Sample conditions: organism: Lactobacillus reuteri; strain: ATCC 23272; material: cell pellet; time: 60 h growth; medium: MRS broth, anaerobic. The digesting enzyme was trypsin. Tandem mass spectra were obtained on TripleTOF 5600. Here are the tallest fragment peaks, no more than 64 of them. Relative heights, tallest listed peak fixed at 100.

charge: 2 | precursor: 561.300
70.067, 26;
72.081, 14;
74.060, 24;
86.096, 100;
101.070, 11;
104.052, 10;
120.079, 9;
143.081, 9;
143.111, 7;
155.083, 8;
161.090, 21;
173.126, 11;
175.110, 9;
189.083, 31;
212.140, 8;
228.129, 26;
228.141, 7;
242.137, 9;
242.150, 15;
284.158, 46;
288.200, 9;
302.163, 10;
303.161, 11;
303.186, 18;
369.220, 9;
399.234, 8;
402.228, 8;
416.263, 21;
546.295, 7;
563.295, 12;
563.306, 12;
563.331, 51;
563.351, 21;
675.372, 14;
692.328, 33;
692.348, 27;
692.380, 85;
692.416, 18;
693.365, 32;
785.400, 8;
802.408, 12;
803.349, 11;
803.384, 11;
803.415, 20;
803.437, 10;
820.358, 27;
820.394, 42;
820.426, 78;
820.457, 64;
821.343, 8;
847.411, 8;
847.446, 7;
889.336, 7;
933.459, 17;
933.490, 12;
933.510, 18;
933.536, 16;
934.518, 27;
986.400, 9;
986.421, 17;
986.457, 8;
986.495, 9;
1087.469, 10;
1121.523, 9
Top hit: TSLQEFLQR (99%)
Formula: C49H80N14O16 | Monoisotopic mass: 1120.5877 Da | Matched intensity: 47% | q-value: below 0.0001 | Protein: Ribonuclease 3 (rnc, A5VKP2) | Location: 164-172 | Protein's organism: Limosilactobacillus reuteri | Measured neutral mass: 1120.585 Da | Residues the ladder does not order: T1-S2, Q8-R9
Fragment ions: [(74.06, "a1"), (86.10, "imm L/I"), (101.07, "imm Q"), (120.08, "imm F"), (161.09, "a2"), (189.08, "b2"), (242.15, "internal LQ"), (284.16, "b3-H2O"), (302.16, "b3"), (303.19, "y2"), (399.23, "y3-NH3"), (416.26, "y3"), (546.30, "y4-NH3"), (563.33, "y4"), (675.37, "y5-NH3"), (692.38, "y5"), (802.41, "b7-NH3"), (803.42, "y6-NH3"), (820.43, "y6"), (933.51, "y7")]